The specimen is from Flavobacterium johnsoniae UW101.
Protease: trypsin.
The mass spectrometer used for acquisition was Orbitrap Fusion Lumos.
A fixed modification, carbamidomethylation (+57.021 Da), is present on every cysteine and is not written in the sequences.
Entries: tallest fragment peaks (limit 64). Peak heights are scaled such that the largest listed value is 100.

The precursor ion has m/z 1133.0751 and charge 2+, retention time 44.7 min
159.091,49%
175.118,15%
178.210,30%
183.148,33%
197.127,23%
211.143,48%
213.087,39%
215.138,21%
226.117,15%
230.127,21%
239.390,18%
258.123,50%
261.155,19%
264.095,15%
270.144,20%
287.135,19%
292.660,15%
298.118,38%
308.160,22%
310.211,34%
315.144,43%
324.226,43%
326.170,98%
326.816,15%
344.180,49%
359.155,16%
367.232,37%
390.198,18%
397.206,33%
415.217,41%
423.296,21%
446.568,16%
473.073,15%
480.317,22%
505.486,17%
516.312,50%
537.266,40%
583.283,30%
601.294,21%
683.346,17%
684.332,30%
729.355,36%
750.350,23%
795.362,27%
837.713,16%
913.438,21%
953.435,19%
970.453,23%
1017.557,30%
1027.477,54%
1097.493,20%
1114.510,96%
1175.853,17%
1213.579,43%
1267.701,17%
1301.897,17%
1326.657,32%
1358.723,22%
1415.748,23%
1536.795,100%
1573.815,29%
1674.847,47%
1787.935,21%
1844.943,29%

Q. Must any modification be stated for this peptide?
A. The answer is no.

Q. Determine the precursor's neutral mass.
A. 2264.136 Da, obtained as 2 × (m/z − 1.00728).

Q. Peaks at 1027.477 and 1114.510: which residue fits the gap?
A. Observed 87.033, residue mass 87.032, matched to serine (S).

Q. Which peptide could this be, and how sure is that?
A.
- ETLAWQPIIVSGGTQFFENK (99%)

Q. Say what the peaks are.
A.
y14	1536.795
b3-H2O	326.170
y10	1114.510
y9	1027.477
int(AW)	258.123
b3	344.180
imm(W)	159.091
int(PI)	211.143
y11	1213.579
int(PII)	324.226
int(WQ)	315.144
b4	415.217
y4	537.266
b2-H2O	213.087
b6	729.355
b4-H2O	397.206
int(PI-CO)	183.148
y12	1326.657
b5-H2O	583.283
y5	684.332
y6-NH3	795.362
int(TL-H2O)	197.127
y8	970.453
y7	913.438
int(AW-CO)	230.127
int(PIIV)	423.296
int(TL)	215.138
b5	601.294
y10-NH3	1097.493
y8-NH3	953.435
int(GTQ)	287.135
y2	261.155
y3	390.198
int(QP)	226.117

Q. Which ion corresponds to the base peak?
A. It is y14 at m/z 1536.795: the last 14 residues (PIIVSGGTQFFENK), charge 1+.

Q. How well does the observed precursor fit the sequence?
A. The theoretical m/z is 1133.0811, which gives an error of -5.3 ppm.

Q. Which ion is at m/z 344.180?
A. Ion: b3. m/z: 344.180. Corresponds to the first 3 residues (ETL), charge 1+.

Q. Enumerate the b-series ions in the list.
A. b3, b4, b5 and b6.